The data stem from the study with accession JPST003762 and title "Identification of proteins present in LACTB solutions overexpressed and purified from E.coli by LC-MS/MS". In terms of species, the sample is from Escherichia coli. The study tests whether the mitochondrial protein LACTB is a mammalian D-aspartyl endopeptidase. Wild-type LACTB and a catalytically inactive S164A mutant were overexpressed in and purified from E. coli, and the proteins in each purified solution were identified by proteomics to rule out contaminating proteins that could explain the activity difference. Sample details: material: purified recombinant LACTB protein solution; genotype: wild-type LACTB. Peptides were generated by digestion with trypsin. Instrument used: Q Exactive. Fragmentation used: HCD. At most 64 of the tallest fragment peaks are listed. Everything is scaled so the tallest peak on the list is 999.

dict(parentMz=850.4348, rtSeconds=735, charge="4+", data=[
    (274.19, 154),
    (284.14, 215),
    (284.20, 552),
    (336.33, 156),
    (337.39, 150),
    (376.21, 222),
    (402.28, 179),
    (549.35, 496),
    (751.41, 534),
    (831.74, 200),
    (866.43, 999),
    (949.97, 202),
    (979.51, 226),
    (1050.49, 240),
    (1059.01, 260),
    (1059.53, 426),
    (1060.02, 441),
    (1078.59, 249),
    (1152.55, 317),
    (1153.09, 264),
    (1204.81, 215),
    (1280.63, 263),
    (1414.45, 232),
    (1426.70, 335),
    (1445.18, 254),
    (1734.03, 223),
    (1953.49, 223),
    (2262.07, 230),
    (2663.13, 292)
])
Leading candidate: LGIVKPWNSTWFANTKEFADNLDSDFKVR [high]
Monoisotopic mass: 3397.7095 Da
Matched intensity: 53%
Cleavages seen: 10 of 28
Source protein: Small ribosomal subunit protein uS3 (rpsC, P0A7V5)
Species: Escherichia coli
Observed mass: 3397.710 Da
Residues whose order the peaks leave open: L1-I3, V4-W11, F12-A13, N14-E17, F18-N21, S24-D25, V28-R29
Marked peaks: y7 at 866.43, b3 at 284.20, y6 at 751.41, y4 at 549.35, y12 at 1426.70, y18 2+ at 1059.01, b10-H2O at 1078.59, y18-NH3 2+ at 1050.49, y8 at 979.51, y6 2+ at 376.21, y16 2+ at 949.97, y3 at 402.28, y2 at 274.19